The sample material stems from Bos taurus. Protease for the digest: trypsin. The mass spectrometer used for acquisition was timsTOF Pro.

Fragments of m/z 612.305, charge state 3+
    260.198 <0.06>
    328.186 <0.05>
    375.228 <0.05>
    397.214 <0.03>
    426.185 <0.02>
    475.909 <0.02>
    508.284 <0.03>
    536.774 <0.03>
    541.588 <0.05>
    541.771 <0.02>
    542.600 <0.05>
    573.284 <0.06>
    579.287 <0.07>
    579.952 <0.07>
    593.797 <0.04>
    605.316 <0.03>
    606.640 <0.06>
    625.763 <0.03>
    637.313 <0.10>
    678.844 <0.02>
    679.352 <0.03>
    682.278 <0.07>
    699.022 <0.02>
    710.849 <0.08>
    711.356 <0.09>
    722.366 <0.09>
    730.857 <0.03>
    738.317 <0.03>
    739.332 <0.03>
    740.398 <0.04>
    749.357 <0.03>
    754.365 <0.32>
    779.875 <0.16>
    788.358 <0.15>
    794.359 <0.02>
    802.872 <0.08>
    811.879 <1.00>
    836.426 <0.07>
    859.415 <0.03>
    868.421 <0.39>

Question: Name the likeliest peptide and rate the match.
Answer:
* VLDSFSNGM[+15.9949]KHLDDLK: 99%

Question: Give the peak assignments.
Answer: [(811.88, "y14²⁺"), (868.42, "y15²⁺"), (754.37, "y13²⁺"), (779.88, "y14-CH4SO²⁺"), (788.36, "b14²⁺"), (637.31, "y11²⁺"), (711.36, "y12²⁺ M+1"), (722.37, "y13-CH4SO²⁺"), (710.85, "y12²⁺"), (802.87, "y14-H2O²⁺"), (836.43, "y15-CH4SO²⁺"), (579.29, "y15³⁺"), (606.64, "p-NH3³⁺"), (260.20, "y2"), (328.19, "b3"), (375.23, "y3"), (541.59, "y14³⁺"), (593.80, "y10²⁺"), (740.40, "y6"), (536.77, "y9²⁺"), (730.86, "b13²⁺"), (859.42, "y15-H2O²⁺"), (397.21, "b4-H2O"), (605.32, "y11-CH4SO²⁺")]